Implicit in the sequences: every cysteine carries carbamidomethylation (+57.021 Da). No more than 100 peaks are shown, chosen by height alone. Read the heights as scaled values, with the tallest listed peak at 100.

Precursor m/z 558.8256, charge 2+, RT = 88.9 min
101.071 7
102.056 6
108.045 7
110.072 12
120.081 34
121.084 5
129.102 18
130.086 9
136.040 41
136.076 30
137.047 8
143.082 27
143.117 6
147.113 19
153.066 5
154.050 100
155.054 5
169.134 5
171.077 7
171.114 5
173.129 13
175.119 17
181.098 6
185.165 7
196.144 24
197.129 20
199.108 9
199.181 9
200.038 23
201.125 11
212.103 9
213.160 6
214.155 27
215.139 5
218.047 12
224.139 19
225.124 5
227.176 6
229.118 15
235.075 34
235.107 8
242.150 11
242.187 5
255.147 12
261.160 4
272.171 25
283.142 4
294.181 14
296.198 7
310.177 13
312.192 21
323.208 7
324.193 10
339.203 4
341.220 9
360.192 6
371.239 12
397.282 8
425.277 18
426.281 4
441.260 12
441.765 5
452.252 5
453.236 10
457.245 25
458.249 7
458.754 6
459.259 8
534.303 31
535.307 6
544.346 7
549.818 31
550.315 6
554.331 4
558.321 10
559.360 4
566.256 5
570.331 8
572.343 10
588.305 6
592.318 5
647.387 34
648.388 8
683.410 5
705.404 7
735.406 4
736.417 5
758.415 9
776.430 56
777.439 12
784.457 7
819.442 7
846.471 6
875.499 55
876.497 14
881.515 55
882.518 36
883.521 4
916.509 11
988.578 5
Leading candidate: QLVELYVPR
Estimated confidence: 0.99
Alternative assignments: none
Molecular formula: C52H85N13O14
Monoisotopic mass: 1115.6339 Da
Intensity explained: 35%
Backbone bonds with an ion: 8 of 8
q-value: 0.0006
Neutral mass: 1115.637 Da
Cleavage: one end was not made by the enzyme
Residues the ladder does not order: none
Fragment assignments: 175.119: y1, 272.171: y2, 371.239: y3, 534.303: y4, 647.387: y5, 324.193: y5(2+), 776.430: y6, 875.499: y7, 988.578: y8, 242.150: b2, 341.220: b3, 255.147: y2-NH3, 758.415: y6-H2O, 224.139: b2-H2O, 225.124: b2-NH3, 323.208: b3-H2O, 452.252: b4-H2O, 453.236: b4-NH3, 101.071: a1, 214.155: a2, 549.818: prec-H2O(2+), 360.192: int. YVP, 102.056: imm(E), 136.076: imm(Y), 535.307: y4 isotope, 550.315: prec-H2O(2+) isotope, 648.388: y5 isotope, 777.439: y6 isotope, 876.497: y7 isotope

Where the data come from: For digestion, trypsin was used. Fragmentation was done with HCD.